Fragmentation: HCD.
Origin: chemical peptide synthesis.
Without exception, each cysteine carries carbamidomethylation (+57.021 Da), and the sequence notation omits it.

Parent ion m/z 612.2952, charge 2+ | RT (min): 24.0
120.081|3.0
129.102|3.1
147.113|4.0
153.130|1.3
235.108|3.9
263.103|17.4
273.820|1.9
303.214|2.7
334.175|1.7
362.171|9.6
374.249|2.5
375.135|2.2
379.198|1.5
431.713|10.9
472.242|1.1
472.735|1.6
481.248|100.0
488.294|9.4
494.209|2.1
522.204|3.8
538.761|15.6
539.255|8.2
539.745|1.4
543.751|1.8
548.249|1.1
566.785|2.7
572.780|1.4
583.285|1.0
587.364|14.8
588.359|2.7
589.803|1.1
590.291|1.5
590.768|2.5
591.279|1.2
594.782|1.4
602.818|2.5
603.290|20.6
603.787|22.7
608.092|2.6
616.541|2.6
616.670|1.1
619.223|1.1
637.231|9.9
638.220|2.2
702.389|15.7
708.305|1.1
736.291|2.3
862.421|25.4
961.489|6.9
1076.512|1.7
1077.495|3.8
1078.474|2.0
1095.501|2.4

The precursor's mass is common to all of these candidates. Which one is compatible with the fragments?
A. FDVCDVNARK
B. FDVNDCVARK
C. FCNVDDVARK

A

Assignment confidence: near certain, 99%
Matched peaks:
imm. F	120.081
y1-H2O	129.102
y1	147.113
a2	235.108
b2	263.103
y2	303.214
a3	334.175
b3	362.171
y3	374.249
internal DVC	375.135
y7++	431.713
y8-H2O++	472.242
y8-NH3++	472.735
y8++	481.248
y4	488.294
a4	494.209
b4	522.204
y9++	538.761
y5	587.364
precursor-H2O++	603.290
precursor-NH3++	603.787
b5-H2O	619.223
b5	637.231
y6	702.389
a6	708.305
b6	736.291
y7	862.421
y8	961.489
y9	1076.512